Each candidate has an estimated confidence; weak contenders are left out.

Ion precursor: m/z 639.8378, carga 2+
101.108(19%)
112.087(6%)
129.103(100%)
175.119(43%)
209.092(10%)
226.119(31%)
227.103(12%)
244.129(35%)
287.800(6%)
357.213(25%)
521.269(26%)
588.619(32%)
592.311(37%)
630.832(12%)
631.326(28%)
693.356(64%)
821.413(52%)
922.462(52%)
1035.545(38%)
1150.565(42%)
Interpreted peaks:
y7+	693.356
y8+	821.413
y9+	922.462
y1+	175.119
y11+	1150.565
y10+	1035.545
y6+	592.311
b2+	244.129
b2-H2O+	226.119
prec-NH3++	631.326
y5+	521.269
b3+	357.213
a1+	101.108
b2-NH3+	227.103
prec-H2O++	630.832
immonium R-NH3	112.087
Interpretation: KDLTQTASSTAR
Assignment confidence: high, 99%
Close rivals: none in contention
Modified residues: none
Elemental formula: C51H91N17O21
Calculated monoisotopic mass: 1277.6575 Da
Precursor error: +2.7 ppm
Share of listed intensity explained: 78%
Cleavages seen: 8 of 11
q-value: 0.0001
From protein: Myoferlin (Myof, Q69ZN7)
Position in protein: 1016-1027
Protein's organism: Mus musculus
Order not shown by the fragments: S8-A11

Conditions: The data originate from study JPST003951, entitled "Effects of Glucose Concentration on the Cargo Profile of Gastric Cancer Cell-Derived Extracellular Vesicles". Derived from Mus musculus. The sample: strain: GAN-KP gastric cancer cells; material: extracellular vesicles from conditioned medium. The protein sample was treated with trypsin for digestion. These spectra were measured on Q Exactive.